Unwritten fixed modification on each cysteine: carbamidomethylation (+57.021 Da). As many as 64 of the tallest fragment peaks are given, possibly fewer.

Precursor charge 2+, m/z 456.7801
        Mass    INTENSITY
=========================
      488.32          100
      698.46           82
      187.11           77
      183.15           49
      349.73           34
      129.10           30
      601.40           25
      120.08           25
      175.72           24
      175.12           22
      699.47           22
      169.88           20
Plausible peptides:
#1 DVPISIIR: 99%
Mods: none
Chemical formula: C41H73N11O12
Error: +1.8 ppm
Share of listed intensity explained: 66%
Bond coverage: 4 of 7
Stretches of unproven order: D1-V2, S5-I7
Annotation:
m/z 175.12: y1
m/z 488.32: y4
m/z 601.40: y5
m/z 698.46: y6
m/z 349.73: y6^2
m/z 187.11: a2

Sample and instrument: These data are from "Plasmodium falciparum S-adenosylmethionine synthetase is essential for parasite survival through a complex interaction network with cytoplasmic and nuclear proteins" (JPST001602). The sample: organism: Plasmodium falciparum; strain: NF54; extract: streptavidin pull-down of biotinylated proteins; method: nanoLC-MS/MS Orbitrap Exploris 480 DDA positive mode. Digestion: trypsin. Tandem mass spectra were obtained by HCD.